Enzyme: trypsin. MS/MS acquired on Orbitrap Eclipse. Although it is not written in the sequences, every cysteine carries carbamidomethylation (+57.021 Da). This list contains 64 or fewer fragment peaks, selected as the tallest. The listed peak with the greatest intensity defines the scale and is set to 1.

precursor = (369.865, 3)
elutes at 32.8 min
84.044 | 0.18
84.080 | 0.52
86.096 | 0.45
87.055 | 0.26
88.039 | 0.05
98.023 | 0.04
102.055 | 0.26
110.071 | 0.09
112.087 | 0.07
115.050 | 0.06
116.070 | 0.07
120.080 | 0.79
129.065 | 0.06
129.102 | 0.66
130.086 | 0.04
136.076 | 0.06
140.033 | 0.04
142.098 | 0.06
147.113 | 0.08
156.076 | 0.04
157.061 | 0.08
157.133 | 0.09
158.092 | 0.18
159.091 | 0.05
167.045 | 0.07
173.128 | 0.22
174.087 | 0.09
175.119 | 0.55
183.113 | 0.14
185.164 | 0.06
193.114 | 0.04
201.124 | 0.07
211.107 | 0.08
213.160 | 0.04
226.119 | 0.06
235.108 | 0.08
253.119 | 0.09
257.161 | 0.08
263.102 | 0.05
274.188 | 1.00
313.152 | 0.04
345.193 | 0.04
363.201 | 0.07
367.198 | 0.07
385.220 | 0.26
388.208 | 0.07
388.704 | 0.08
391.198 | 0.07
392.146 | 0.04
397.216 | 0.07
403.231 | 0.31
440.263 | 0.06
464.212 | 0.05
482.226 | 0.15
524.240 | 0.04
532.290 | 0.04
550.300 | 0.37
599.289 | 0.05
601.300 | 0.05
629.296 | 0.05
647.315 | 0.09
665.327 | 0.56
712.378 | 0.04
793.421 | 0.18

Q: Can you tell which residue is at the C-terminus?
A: Arginine (R).

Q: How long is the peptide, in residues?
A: It contains 9 residues.

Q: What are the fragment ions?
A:
175.12 → y1 +R
274.19 → y2 +V
403.23 → y3 +E
550.30 → y4 +F
665.33 → y5 +D
793.42 → y6 +K
397.22 → y6²⁺
158.09 → y1-NH3
257.16 → y2-NH3
385.22 → y3-H2O
193.11 → y3-H2O²⁺
532.29 → y4-H2O
647.32 → y5-H2O
388.21 → y6-H2O²⁺
388.70 → y6-NH3²⁺
87.06 → a1
174.09 → a2
173.13 → SL-CO internal
183.11 → SL-H2O internal
201.12 → SL internal
235.11 → DF-CO internal
263.10 → DF internal
391.20 → KDF internal
392.15 → DFE internal
84.04 → imm. E-H2O
84.08 → imm. K-NH3
86.10 → imm. L/I
88.04 → imm. D
102.06 → imm. E
112.09 → imm. R-NH3
120.08 → imm. F

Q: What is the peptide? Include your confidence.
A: NSLKDFEVR
Confidence: near certain, 99%

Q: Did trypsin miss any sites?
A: 1 left uncut: after K4.

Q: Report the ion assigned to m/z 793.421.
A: What appears at m/z 793.421 is y6, namely the last 6 residues (KDFEVR), charge 1+.